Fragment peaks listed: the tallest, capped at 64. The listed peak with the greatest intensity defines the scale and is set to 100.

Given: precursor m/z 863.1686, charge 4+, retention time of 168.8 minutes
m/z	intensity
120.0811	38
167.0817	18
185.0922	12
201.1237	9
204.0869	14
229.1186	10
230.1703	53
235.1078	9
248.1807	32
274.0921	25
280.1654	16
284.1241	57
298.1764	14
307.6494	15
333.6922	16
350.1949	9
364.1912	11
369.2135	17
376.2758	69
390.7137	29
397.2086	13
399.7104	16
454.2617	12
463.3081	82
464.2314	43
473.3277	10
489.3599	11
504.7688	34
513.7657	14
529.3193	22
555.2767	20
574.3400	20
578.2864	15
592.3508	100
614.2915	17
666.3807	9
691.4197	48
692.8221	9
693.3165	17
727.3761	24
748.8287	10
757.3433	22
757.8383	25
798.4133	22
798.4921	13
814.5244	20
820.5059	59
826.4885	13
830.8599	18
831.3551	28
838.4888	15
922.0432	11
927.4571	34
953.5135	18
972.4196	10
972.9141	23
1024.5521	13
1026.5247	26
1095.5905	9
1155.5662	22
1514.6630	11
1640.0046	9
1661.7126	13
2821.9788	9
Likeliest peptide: [+229.1629]-SHC[+57.0215]IAEVEN[+0.9840]DEM[+15.9949]PADLPSLAADFVESK[+229.1629], 85%
Formula: C142[13C]8H235N33[15N]2O53S2; Calculated monoisotopic mass: 3448.6420 Da; Precursor mass error: +1.0 ppm; Intensity explained: 72%; Backbone bonds with an ion: 19 of 26; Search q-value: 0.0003; Protein: Albumin (ALB, P02768); Residues: 311-337; Organism: Homo sapiens; Measured neutral mass: 3448.645 Da; Residues whose order the peaks leave open: S1-H2, N9-D10, P13-D15, L16-L19
Labelled peaks: y(1)+ at 376.2758; y(2)+ at 463.3081; y(3)+ at 592.3508; y(4)+ at 691.4197; y(5)+ at 838.4888; y(6)+ at 953.5135; y(7)+ at 1024.5521; y(8)+ at 1095.5905; b(2)+ at 454.2617; b(3)+ at 614.2915; b(3)++ at 307.6494; b(4)+ at 727.3761; b(4)++ at 364.1912; b(5)+ at 798.4133; b(5)++ at 399.7104; b(6)+ at 927.4571; b(6)++ at 464.2314; b(7)+ at 1026.5247; b(7)++ at 513.7657; b(8)+ at 1155.5662; b(8)++ at 578.2864; b(10)++ at 693.3165; b(11)+ at 1514.6630; b(11)++ at 757.8383; b(12)+ at 1661.7126; b(12)++ at 831.3551; b(15)++ at 972.9141; y(3)-H2O+ at 574.3400; b(11)-H2O++ at 748.8287; internal-PS-H2O at 167.0817; internal-PS at 185.0922; internal-SL at 201.1237; internal-EV at 229.1186; internal-LPS-H2O at 280.1654; internal-PAD at 284.1241; internal-LPS at 298.1764; internal-PSLA at 369.2135; internal-PADL at 397.2086; internal-PSLAAD at 555.2767; F immonium at 120.0811; intact tag at 230.1703

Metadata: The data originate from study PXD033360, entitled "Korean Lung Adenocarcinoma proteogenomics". Species sampled: Homo sapiens. Sample details: material: lung tissue; clinical group: never-smoker lung adenocarcinoma without EGFR or ALK alteration; extract: tryptic peptides, high-pH reversed-phase fraction, global proteome; fraction: 17. Protein cleavage by trypsin. Run on Q Exactive, fragmented with HCD.